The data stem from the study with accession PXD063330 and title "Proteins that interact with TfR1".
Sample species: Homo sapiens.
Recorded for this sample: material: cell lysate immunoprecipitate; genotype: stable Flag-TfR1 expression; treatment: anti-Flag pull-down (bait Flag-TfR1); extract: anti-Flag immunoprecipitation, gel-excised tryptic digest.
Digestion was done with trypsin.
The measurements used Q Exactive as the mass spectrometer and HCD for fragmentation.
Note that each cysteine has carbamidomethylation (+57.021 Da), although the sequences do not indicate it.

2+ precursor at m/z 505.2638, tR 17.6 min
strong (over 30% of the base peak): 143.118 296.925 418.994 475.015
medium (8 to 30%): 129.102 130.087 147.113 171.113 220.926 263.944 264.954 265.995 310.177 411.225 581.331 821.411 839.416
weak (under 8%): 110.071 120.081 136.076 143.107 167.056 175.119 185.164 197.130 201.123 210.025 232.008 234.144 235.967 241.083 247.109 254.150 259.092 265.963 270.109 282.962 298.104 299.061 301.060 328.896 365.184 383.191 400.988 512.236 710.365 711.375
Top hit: AVEEGLTYK - high
PTMs: none
Formula: C45H72N10O16
Theoretical neutral mass: 1008.5128 Da
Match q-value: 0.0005
Source protein: RRP12-like protein (RRP12, Q5JTH9)
Protein positions: 474-482
Protein's organism: Homo sapiens
Measured neutral mass: 1008.513 Da
Order taken from the database: A1-V2, G5-L6
Fragment ions: 147.113: y_1; 310.177: y_2; 411.225: y_3; 581.331: y_5; 839.416: y_7; 171.113: b_2; 129.102: y_1-H2O; 130.087: y_1-NH3; 821.411: y_7-H2O; 143.118: a_2; 241.083: internal EE-H2O; 259.092: internal EE; 136.076: Y immonium